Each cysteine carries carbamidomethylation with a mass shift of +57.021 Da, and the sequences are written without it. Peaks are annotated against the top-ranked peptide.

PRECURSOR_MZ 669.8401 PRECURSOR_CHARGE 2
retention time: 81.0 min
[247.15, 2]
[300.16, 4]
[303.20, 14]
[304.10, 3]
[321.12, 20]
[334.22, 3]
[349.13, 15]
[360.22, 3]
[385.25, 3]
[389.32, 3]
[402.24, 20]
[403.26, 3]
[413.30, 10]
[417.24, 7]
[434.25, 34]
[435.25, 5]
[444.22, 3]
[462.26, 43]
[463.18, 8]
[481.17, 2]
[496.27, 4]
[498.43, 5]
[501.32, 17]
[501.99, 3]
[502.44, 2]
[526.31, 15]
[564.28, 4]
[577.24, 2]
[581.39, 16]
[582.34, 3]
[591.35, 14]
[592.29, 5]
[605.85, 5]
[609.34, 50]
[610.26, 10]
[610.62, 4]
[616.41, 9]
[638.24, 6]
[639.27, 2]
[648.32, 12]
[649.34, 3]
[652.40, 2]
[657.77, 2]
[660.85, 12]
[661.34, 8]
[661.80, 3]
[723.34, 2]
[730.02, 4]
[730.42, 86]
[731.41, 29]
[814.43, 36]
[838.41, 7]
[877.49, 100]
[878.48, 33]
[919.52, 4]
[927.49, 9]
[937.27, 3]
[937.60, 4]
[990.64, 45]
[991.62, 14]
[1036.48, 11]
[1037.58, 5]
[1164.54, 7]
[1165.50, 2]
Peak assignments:
303.20  y2
321.12  a4
349.13  b4
385.25  y3-NH3
402.24  y3
403.26  y3+i
434.25  a5
444.22  b5-H2O
462.26  b5
463.18  b5+i
501.32  y4
581.39  a6
591.35  b6-H2O
592.29  b6-H2O+i
605.85  y11^2
609.34  b6
610.26  b6+i
616.41  y5
648.32  b7-H2O
649.34  b7-H2O+i
660.85  parent-H2O^2
723.34  b8
730.42  y7
731.41  y7+i
838.41  b9
877.49  y8
878.48  y8+i
919.52  b10-H2O
937.60  b10
990.64  y9
991.62  y9+i
1036.48  b11
1037.58  b11+i
1164.54  b12
1165.50  b12+i
Proposed peptide: GAGYLFGGDVVQR
Confidence in the match: 0.99
Also possible: nothing close
PTMs: none
Explained intensity: 81%
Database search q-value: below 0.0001
Taxon: Prymnesium parvum
Stretches of unproven order: G1-A2, G3-Y4

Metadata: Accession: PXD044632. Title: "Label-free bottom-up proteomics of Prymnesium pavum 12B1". Organism of origin: Prymnesium parvum. Recorded for this sample: strain: 12B1; material: lyophilized cell pellet; extract: tryptic peptides (urea/SDS lysate). For digestion, trypsin was used. Data were collected with CID fragmentation on Orbitrap Fusion. Fragment m/z values are accurate only to about 0.5.